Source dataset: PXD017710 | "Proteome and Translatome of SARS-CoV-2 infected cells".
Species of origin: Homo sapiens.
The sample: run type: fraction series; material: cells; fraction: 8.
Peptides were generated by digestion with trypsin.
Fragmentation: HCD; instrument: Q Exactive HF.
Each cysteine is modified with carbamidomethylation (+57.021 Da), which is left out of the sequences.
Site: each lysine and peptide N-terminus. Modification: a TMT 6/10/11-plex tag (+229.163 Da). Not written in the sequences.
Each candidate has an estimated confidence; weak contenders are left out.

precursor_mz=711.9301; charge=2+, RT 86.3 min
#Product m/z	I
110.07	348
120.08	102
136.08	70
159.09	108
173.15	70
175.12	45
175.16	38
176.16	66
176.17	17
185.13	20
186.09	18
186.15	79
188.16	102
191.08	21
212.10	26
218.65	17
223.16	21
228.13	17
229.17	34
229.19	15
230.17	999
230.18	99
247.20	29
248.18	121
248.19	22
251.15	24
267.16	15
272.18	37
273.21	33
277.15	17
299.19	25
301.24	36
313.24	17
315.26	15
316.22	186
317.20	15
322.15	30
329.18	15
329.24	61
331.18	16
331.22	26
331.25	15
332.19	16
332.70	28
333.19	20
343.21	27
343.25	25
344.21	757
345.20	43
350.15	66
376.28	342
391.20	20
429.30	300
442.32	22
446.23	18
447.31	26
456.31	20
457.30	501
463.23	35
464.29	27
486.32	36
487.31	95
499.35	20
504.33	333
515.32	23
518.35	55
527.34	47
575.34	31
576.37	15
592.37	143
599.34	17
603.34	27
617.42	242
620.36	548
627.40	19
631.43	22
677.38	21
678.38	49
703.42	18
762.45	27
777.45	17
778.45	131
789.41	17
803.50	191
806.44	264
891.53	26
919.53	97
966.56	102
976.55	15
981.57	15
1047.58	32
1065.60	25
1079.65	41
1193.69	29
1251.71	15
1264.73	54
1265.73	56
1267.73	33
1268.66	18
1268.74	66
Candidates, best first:
1. NLYWIQK: secure
Modified residues: only the fixed ones; Elemental formula: C63[13C]8H109N13[15N]2O15; Calculated mass: 1421.8437 Da; Explained intensity: 68%; Backbone bonds with an ion: 6 of 6; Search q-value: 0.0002; From protein: N-acetyltaurine hydrolase (PTER, Q96BW5); Position in protein: 56-62; Species: Homo sapiens; Measured neutral mass: 1421.846 Da
Fragment ions: 136.08 -> immonium Y, 159.09 -> immonium W, 230.17 -> tag ion, 277.15 -> internal-LY, 316.22 -> a1+, 322.15 -> internal-YW-CO, 344.21 -> b1+, 350.15 -> internal-YW, 376.28 -> y1+, 429.30 -> a2+, 457.30 -> b2+, 463.23 -> internal-LYW, 486.32 -> y2-H2O+, 487.31 -> y2-NH3+, 504.33 -> y2+, 592.37 -> a3+, 603.34 -> b3-NH3+, 617.42 -> y3+, 620.36 -> b3+, 703.42 -> precursor-NH3++, 778.45 -> a4+, 789.41 -> b4-NH3+, 803.50 -> y4+, 806.44 -> b4+, 891.53 -> a5+, 919.53 -> b5+, 966.56 -> y5+, 1047.58 -> b6+, 1079.65 -> y6+